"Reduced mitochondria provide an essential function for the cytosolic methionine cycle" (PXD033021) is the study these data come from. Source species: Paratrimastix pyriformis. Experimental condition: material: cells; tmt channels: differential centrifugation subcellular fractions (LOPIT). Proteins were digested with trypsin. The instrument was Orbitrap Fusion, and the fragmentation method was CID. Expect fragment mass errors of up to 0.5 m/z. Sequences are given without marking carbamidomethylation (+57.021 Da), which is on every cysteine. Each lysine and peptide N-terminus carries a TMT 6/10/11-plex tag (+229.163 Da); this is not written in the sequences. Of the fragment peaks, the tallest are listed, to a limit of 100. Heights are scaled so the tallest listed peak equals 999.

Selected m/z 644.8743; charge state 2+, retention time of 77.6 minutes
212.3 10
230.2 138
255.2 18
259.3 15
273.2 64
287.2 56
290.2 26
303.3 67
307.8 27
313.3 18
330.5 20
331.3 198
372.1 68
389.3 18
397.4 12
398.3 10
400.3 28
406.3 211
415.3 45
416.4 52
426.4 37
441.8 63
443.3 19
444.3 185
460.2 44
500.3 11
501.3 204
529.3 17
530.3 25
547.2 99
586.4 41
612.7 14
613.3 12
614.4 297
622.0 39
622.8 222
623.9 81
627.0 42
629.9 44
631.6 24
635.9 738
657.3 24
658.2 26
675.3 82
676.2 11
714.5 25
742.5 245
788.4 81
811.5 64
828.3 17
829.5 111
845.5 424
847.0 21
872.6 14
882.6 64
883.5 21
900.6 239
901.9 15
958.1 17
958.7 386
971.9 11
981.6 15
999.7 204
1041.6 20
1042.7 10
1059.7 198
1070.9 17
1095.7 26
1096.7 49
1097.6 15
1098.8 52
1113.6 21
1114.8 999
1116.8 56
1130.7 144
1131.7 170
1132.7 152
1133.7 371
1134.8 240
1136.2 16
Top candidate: TLGLQSAVDR
Assignment confidence: confident
Theoretical neutral mass: 1287.7350 Da
Error: -0.7 ppm
Explained intensity: 63%
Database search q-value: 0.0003
Source protein: Aminoacyl-histidine dipeptidase (PAPYR_4967, A0ABQ8UIW2)
Location: 48-57
Organism: Paratrimastix pyriformis
Stretches of unproven order: none
Identified fragments:
  273.2 y2-NH3
  290.2 y2
  303.3 a1
  331.3 b1
  389.3 y3
  416.4 a2
  426.4 b2-H2O
  444.3 b2
  460.2 y4
  501.3 b3
  530.3 y5-NH3
  547.2 y5
  586.4 a4
  614.4 b4
  635.9 prec-H2O++
  657.3 y6-H2O
  675.3 y6
  676.2 y6 M+1
  742.5 b5
  788.4 y7
  811.5 b6-H2O
  829.5 b6
  845.5 y8
  882.6 b7-H2O
  900.6 b7
  958.7 y9
  999.7 b8
  1096.7 b9-H2O
  1114.8 b9